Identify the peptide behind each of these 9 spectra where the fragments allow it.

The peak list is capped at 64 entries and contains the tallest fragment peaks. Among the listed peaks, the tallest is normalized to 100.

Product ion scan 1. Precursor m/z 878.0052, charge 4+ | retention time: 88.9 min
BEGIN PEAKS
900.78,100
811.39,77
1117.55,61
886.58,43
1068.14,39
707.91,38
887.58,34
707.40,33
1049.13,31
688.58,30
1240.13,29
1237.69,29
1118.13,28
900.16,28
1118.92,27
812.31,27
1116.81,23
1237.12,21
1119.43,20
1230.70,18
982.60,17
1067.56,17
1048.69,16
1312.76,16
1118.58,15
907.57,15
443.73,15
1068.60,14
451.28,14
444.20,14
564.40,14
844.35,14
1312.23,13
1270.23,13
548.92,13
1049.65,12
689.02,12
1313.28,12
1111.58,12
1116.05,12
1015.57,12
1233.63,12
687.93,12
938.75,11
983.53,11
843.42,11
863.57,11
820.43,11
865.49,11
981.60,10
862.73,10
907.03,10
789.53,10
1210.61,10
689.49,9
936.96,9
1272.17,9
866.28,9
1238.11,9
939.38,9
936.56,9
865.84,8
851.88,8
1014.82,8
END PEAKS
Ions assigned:
811.39	b4
886.58	y5
707.40	b7(2+)
688.58	y7(2+)
812.31	b4 M+1
1067.56	b13(2+)
1048.69	y13(2+)
451.28	y1
564.40	y2
981.60	b6 or y18(3+)
789.53	y4
936.56	b11(2+)
Match: (tmtpro)-MMEN(deam)GIK(tmtpro)PVYVFDGK(tmtpro)PPQLK(tmtpro)
Estimated confidence: high
Monoisotopic mass: 3507.9980 Da; Protein: Flap endonuclease 1 (FEN1, P39748); Observed mass: 3507.992 Da

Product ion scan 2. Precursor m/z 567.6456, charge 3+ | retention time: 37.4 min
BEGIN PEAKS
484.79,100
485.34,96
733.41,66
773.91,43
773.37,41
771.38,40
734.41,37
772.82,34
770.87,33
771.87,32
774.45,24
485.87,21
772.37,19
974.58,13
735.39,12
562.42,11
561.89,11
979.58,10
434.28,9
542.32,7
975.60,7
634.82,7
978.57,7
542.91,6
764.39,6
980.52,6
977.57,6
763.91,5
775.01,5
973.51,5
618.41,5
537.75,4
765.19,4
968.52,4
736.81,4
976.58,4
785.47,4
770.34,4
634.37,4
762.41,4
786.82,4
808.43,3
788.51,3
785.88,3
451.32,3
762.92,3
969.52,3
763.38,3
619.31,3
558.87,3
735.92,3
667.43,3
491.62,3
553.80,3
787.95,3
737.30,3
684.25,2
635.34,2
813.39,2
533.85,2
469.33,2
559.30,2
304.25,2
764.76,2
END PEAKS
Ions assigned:
484.79	y5(2+)
733.41	b4
734.41	b4 M+1
561.89	parent-18(3+)
434.28	b1
542.32	y6(2+)
618.41	b3
968.52	y5
634.37	y8(2+)
969.52	y5 M+1
Match: (tmtpro)-EALN(deam)SC(cam)NK(tmtpro)R
Estimated confidence: fairly high
Monoisotopic mass: 1699.9172 Da; Protein: Nucleolin (NCL, P19338); Observed mass: 1699.915 Da

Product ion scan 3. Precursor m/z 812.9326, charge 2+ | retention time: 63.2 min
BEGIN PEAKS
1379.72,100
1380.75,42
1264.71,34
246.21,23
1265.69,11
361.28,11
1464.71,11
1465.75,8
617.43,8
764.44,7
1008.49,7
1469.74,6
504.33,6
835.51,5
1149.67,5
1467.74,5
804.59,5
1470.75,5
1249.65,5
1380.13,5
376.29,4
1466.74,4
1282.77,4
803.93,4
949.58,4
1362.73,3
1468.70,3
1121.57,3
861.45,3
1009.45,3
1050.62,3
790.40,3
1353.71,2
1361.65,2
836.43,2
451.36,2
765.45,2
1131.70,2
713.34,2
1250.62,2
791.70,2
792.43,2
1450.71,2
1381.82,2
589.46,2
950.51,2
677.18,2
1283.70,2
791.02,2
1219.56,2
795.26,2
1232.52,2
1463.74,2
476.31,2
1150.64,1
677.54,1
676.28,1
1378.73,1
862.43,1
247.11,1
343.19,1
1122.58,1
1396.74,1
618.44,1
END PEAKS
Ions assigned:
1379.72	b10
1264.71	b9
246.21	y2
1265.69	b9 M+1
361.28	y3
617.43	b3
764.44	b4
1008.49	y9
504.33	b2
835.51	b5
1149.67	b8
1249.65	y11
376.29	b1
803.93	parent-18(2+)
949.58	b6
1362.73	b10-17
1121.57	y10
861.45	y8
1009.45	y9 M+1
1050.62	b7
790.40	y7
1361.65	b10-18
836.43	b5 M+1
765.45	b4 M+1
1131.70	b8-18
1250.62	y11 M+1
589.46	a3
950.51	b6 M+1
1150.64	b8 M+1
862.43	y8 M+1
1122.58	y10 M+1
618.44	b3 M+1
Match: (tmtpro)-AQIFANTVDN(deam)AR
Estimated confidence: high
Monoisotopic mass: 1623.8541 Da; Protein: Keratin, type I cytoskeletal 18 (KRT18, P05783); Observed mass: 1623.851 Da

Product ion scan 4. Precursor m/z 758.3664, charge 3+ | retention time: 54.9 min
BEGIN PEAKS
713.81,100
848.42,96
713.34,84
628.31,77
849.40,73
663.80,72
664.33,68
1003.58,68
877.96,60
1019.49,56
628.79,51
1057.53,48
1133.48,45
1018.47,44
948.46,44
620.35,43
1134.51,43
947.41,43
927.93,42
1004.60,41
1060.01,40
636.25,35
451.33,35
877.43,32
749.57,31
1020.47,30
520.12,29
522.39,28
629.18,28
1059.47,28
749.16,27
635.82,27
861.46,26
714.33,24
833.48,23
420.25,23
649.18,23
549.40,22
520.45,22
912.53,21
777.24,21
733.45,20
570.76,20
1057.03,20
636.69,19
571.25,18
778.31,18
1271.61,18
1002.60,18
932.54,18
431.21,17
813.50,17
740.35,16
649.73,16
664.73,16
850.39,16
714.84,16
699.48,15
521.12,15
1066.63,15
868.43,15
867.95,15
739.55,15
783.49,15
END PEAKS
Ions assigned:
713.81	b11(2+)
848.42	y7
628.31	b9(2+)
663.80	b10(2+)
1003.58	b7
1133.48	y10
1018.47	y9
620.35	b3
947.41	y8
1004.60	b7 M+1
636.25	y11(2+)
877.43	b14(2+)
520.12	y4
749.16	b12(2+)
861.46	b5
833.48	a5
420.25	b1
649.18	y5
549.40	b2
777.24	y6
733.45	b4
570.76	b8(2+)
932.54	b6
868.43	b14-18(2+)
Match: (tmtpro)-N(deam)EAIQAAHDAVAQEGQC(cam)R
Estimated confidence: high
Monoisotopic mass: 2272.0827 Da; Protein: Ubiquitin carboxyl-terminal hydrolase isozyme L1 (UCHL1, P09936); Observed mass: 2272.077 Da

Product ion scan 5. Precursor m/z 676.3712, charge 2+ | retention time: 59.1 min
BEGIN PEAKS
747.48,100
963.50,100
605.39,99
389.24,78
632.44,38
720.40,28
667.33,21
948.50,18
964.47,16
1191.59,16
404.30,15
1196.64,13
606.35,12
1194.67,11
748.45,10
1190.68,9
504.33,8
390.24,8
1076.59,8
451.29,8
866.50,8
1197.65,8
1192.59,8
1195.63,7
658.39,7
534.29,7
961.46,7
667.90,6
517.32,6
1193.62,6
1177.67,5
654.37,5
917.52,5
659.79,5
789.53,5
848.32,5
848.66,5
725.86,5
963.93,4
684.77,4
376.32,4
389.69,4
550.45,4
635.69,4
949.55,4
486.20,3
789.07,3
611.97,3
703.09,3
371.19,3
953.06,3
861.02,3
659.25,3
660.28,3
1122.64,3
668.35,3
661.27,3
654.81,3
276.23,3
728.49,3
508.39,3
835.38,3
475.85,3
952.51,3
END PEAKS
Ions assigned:
747.48	b4
963.50	b6
605.39	y5
389.24	y3
632.44	b3
720.40	y6
667.33	parent-18(2+)
948.50	y8
404.30	b1
606.35	y5 M+1
748.45	b4 M+1
504.33	y4
1076.59	b7
517.32	b2
1177.67	b8
848.66	b5
376.32	a1
949.55	y8 M+1
371.19	y3-18
276.23	y2
835.38	y7
Match: (tmtpro)-VIDDTN(deam)ITR
Estimated confidence: high
Monoisotopic mass: 1350.7316 Da; Protein: Keratin, type I cytoskeletal 18 (KRT18, P05783); Observed mass: 1350.728 Da

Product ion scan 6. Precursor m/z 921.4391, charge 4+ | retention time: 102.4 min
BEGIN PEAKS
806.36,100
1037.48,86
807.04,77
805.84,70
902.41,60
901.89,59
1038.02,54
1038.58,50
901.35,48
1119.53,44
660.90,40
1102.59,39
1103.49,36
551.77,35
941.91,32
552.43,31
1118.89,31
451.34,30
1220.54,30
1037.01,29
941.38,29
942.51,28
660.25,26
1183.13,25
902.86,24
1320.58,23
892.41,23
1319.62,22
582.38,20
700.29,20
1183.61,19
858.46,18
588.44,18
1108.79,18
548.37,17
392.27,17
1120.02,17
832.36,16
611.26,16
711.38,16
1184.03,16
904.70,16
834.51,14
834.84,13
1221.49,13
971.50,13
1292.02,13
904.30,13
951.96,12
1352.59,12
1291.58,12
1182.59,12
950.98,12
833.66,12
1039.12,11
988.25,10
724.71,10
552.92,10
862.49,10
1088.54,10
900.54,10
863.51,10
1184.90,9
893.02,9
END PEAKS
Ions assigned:
1037.48	y16(2+)
901.35	y13(2+) or b6-18
1102.59	y6
551.77	y6(2+)
941.91	b15(2+)
1118.89	y17(2+)
451.34	y1
1220.54	b9
1319.62	b10
582.38	y2
858.46	y4
588.44	b3
392.27	b1
832.36	b5
711.38	y3
1221.49	b9 M+1
1291.58	b22(2+) or a10
1182.59	y18(2+)
950.98	y14(2+)
Match: (tmtpro)-SPVDESGDEVQYGDVPVEN(deam)GMAPFFEMK(tmtpro)
Estimated confidence: medium
Observed mass: 3681.727 Da

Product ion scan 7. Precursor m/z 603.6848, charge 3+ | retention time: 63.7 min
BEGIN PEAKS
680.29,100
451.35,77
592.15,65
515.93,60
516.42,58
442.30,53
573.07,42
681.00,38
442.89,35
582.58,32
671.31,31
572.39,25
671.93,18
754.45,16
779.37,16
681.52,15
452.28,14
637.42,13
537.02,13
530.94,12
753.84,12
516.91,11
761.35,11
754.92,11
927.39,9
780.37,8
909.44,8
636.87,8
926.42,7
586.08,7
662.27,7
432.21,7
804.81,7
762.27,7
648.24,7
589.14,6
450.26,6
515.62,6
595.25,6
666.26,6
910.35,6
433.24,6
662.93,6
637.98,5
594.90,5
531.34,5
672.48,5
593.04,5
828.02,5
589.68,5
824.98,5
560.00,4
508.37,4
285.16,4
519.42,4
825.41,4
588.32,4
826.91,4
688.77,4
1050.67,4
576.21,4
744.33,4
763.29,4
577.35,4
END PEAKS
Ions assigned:
680.29	y6(2+) or b9(2+)
451.35	y1
515.93	y3(2+)
442.30	y2(2+)
572.39	y4(2+)
754.45	y7(2+)
779.37	b7
452.28	y1 M+1
537.02	y8(3+) or b5
761.35	b7-18
780.37	b7 M+1
926.42	b8
432.21	b4-18
762.27	b7-18 M+1
450.26	b4
666.26	b6
285.16	b3-18
Match: NSTFSEIFK(tmtpro)K(tmtpro)
Estimated confidence: high
Monoisotopic mass: 1808.0329 Da; Protein: Transketolase (TKT, P29401); Observed mass: 1808.033 Da

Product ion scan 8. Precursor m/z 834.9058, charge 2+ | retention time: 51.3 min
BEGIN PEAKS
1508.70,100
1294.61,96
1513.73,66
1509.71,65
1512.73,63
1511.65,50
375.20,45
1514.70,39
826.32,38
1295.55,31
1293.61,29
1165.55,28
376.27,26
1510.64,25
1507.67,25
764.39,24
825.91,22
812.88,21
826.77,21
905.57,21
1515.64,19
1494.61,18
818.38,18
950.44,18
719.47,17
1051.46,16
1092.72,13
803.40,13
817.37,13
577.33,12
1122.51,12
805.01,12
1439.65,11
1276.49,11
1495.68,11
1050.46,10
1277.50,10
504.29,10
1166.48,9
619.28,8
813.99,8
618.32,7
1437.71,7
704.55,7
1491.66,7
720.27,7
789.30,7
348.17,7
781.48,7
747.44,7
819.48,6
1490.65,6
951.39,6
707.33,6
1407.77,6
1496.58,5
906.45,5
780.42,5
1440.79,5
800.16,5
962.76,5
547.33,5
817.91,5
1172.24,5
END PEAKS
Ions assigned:
1294.61	b9
375.20	y3
826.32	parent-18(2+)
1295.55	b9 M+1
1293.61	y11
1165.55	y10
376.27	b1
764.39	y7
905.57	b5
1494.61	b11
950.44	y8
719.47	b4
1051.46	y9
1122.51	b7
1276.49	y11-17 or b9-18
1495.68	b11 M+1
504.29	b2
1166.48	y10 M+1
618.32	b3
348.17	a1
747.44	y7-17
951.39	y8 M+1
707.33	y6
906.45	b5 M+1
547.33	y5
Match: (tmtpro)-AQNTWGC(cam)GN(deam)SLR
Estimated confidence: high
Monoisotopic mass: 1667.8010 Da; Protein: Prelamin-A/C (LMNA, P02545); Observed mass: 1667.797 Da

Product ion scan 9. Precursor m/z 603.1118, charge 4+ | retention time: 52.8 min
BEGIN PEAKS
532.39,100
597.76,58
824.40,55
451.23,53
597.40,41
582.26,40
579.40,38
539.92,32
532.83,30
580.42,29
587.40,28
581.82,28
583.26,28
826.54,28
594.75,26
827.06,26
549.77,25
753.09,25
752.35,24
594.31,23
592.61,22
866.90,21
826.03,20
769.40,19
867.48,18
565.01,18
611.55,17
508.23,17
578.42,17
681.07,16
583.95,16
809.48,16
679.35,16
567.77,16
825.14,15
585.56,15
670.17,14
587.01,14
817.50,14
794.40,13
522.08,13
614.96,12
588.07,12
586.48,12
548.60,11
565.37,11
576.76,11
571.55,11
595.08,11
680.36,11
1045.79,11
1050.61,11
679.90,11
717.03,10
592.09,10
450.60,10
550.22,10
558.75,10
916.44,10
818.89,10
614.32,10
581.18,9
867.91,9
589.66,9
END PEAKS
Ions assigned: nothing assigned
Match: not identified
Observed mass: 2408.418 Da

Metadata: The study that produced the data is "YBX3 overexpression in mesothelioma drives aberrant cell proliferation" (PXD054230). Sample organism: Homo sapiens. Sample details: material: cultured cells; mixed conditions: mesothelioma patient-derived cell lines 7T, 8T, 13T and healthy primary control cells. The sample was digested using trypsin. The fragmentation method was CID, and the measurements were made on Orbitrap Fusion Lumos. Fragments were measured at unit resolution, so match them within 0.5 m/z.